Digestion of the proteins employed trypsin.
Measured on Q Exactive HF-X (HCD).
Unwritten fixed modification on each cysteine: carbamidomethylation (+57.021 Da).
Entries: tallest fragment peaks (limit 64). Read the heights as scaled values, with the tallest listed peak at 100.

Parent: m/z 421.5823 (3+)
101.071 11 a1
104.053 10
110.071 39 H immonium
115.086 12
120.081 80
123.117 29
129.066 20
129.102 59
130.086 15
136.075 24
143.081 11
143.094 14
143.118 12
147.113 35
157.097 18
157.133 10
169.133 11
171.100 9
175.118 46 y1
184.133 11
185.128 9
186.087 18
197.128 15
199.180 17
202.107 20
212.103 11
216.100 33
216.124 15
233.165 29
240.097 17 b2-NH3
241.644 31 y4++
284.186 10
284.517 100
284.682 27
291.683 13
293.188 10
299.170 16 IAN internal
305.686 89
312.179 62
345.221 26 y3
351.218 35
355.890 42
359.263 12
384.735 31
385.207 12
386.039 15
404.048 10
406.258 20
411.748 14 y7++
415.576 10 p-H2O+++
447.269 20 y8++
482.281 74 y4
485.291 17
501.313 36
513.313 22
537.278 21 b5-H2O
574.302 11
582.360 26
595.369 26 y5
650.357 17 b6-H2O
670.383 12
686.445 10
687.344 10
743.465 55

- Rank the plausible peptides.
    QQIANLIHAVR - 99%

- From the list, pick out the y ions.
  y1, y3, y4, y5, y7 and y8.

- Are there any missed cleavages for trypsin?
  No site was missed.